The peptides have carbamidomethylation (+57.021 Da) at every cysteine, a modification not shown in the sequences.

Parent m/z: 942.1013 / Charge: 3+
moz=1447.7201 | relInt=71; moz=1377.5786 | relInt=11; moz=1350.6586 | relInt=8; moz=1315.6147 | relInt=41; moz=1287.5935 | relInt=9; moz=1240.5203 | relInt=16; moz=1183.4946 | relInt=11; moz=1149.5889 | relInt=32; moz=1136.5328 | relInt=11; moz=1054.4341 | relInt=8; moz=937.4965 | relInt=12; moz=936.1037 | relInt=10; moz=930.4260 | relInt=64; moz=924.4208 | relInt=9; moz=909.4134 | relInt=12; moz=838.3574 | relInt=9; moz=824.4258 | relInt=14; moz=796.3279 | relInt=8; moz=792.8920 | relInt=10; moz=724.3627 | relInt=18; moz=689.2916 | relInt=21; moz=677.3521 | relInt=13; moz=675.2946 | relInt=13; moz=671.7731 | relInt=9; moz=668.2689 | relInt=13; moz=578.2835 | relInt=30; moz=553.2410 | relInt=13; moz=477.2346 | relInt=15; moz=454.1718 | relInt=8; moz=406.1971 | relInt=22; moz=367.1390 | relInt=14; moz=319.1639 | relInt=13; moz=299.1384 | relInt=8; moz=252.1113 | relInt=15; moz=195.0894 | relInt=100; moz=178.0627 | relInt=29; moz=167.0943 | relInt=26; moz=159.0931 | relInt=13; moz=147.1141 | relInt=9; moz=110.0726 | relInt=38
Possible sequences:
1) [Acetyl]-HGDSVDQLCWHPSNPDLFVTASGDK | 0.99
Calculated monoisotopic mass: 2823.2559 Da; Precursor mass error: +9.3 ppm; Share of listed intensity explained: 61%; Protein: THO complex subunit 3 (THOC3, Q96J01); Residues: 98-122; Neutral mass: 2823.282 Da; Order taken from the database: H1-C9, S13-N14, P15-L17, G23-D24
Fragment ions: y4-17^2 = 195.0894 | y14 = 1447.7201 | imm. H = 110.0726 | y11 = 1149.5889 | y6 = 578.2835 | y4 = 406.1971 | b11^2 = 689.2916 | y14^2 = 724.3627 | b10 = 1240.5203 | y5 = 477.2346 | y8 = 824.4258 | y7 = 677.3521 | y3 = 319.1639 | imm. W = 159.0931 | b11 = 1377.5786 | y15^2 = 792.8920 | p-18^3 = 936.1037 | b14^2 = 838.3574 | y1 = 147.1141 | b9 = 1054.4341 | y13 = 1350.6586 | internal PSN = 299.1384

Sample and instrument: Sample organism: Homo sapiens. These are HCD spectra.